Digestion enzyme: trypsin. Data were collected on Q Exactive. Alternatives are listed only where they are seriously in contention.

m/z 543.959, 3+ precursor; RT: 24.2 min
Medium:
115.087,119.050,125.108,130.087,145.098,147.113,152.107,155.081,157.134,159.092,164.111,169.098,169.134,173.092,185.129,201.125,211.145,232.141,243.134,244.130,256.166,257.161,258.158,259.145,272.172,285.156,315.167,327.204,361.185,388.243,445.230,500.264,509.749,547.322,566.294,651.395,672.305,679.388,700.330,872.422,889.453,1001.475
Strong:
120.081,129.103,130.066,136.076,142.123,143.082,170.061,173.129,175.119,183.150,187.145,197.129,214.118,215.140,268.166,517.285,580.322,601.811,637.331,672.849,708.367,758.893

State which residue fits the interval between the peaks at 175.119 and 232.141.
The spacing of 57.022 matches glycine (G), whose residue mass is 57.021.

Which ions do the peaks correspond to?
y1 +R (175.119); y2 +G (232.141); y3 +R (388.243); y4 +E (517.285); y4 2+ (259.145); y8 (889.453); y8 2+ (445.230); y9 2+ +E (509.749); y10 2+ +L (566.294); y11 2+ +A (601.811); y12 2+ +A (637.331); y13 2+ +A (672.849); y14 2+ +A (708.367); y15 2+ +T (758.893); b2 +LT (215.140); y4-NH3 (500.264); y6-NH3 (672.305); y8-NH3 (872.422); y9-NH3 (1001.475); b2-H2O (197.129); b3-H2O (268.166); a2 (187.145); int(AA-CO) (115.087); int(AA) (143.082); int(TA-CO) (145.098); int(TA-H2O) (155.081); int(AL-CO) (157.134); int(TA) (173.092); int(SI-CO) (173.129); int(AL) (185.129); int(SI) (201.125); int(AAA) (214.118); int(LE) (243.134); int(TAA) (244.130); int(AAL) (256.166); int(AAAA) (285.156); int(TAAA) (315.167); int(AAAL) (327.204)

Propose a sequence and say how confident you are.
LTAAAALESIGDERGR
Conf.: 0.99

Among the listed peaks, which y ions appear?
y1, y2, y3, y4, y8, y9, y10, y11, y12, y13, y14 and y15.

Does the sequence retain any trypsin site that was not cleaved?
1 left uncut: after R14.